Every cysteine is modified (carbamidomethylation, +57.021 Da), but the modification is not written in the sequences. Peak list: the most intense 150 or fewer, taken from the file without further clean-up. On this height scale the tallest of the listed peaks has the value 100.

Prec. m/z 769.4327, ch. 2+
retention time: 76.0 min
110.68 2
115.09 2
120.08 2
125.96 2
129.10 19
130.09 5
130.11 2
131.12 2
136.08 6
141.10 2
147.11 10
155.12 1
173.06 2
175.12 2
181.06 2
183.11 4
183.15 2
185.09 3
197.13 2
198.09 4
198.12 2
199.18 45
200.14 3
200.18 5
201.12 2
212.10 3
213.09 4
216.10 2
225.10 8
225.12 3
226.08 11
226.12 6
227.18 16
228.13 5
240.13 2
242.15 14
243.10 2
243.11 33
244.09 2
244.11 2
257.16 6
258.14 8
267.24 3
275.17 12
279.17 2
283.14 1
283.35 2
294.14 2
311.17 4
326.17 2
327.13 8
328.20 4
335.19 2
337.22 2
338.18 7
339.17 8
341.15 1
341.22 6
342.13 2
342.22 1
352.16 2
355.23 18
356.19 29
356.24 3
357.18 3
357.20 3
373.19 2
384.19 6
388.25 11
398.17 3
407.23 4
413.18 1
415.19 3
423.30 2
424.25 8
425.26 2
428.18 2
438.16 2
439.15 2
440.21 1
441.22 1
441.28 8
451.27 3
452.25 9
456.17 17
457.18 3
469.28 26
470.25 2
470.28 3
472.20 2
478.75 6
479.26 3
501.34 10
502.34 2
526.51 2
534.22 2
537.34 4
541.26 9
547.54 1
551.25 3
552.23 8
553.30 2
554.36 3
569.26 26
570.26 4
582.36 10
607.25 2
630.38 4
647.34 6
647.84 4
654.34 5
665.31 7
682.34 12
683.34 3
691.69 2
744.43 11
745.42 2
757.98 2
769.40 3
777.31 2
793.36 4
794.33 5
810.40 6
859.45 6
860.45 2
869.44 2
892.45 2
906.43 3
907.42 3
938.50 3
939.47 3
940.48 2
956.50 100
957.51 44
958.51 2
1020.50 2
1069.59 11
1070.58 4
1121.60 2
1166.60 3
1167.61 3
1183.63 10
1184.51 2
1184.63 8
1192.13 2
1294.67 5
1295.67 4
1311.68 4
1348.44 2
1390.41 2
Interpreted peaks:
147.11	y1 +K
275.17	y2 +Q
388.25	y3 +I
501.34	y4 +L
630.38	y5 +E
744.43	y6 +N
859.45	y7 +D
956.50	y8 +P
478.75	y8 2+
1069.59	y9 +L
1183.63	y10 +N
1311.68	y11 +Q
227.18	b2 +II
355.23	b3 +Q
469.28	b4 +N
582.36	b5 +L
129.10	y1-H2O
130.09	y1-NH3
257.16	y2-H2O
258.14	y2-NH3
938.50	y8-H2O
939.47	y8-NH3
470.25	y8-NH3 2+
1166.60	y10-NH3
1294.67	y11-NH3
647.34	y11-H2O 2+
337.22	b3-H2O
451.27	b4-H2O
452.25	b4-NH3
1020.50	b9-NH3
199.18	a2
441.28	a4
554.36	a5
185.09	internal PD-CO
200.14	internal NL-CO
213.09	internal PD
216.10	internal NE-CO
226.08	internal NE-H2O
228.13	internal NL
242.15	internal IQ
243.11	internal QN
244.09	internal NE
326.17	internal LPD
327.13	internal PDN
339.17	internal NEL-H2O
356.19	internal IQN
357.18	internal NEL
440.21	internal NLPD
456.17	internal PDNE
472.20	internal DNEL
569.26	internal PDNEL
682.34	internal PDNELI
130.11	y1-H2O isotope
200.18	a2 isotope
244.11	internal QN isotope
356.24	b3 isotope
357.20	internal IQN isotope
457.18	internal PDNE isotope
470.28	b4 isotope
479.26	y8 2+ isotope
502.34	y4 isotope
570.26	internal PDNEL isotope
647.84	y11-H2O 2+ isotope
683.34	internal PDNELI isotope
745.42	y6 isotope
860.45	y7 isotope
940.48	y8-NH3 isotope
957.51	y8 isotope
958.51	y8 2nd isotope
1070.58	y9 isotope
1184.63	y10 isotope
1295.67	y11-NH3 isotope
Putative IDs: {"IIQNLPDNELIQK": "confident"}
Formula: C68H116N18O22
Theoretical neutral mass: 1536.8512 Da
Error: -0.2 ppm
Explained intensity: 75%
Backbone bonds with an ion: 11 of 12
Order not shown by the fragments: none

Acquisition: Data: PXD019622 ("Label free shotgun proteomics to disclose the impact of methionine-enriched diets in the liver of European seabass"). The sample is from Dicentrarchus labrax. Sample conditions: material: liver; time: 85 days of feeding. Proteolysis: trypsin. What were the spectra measured on? Q Exactive.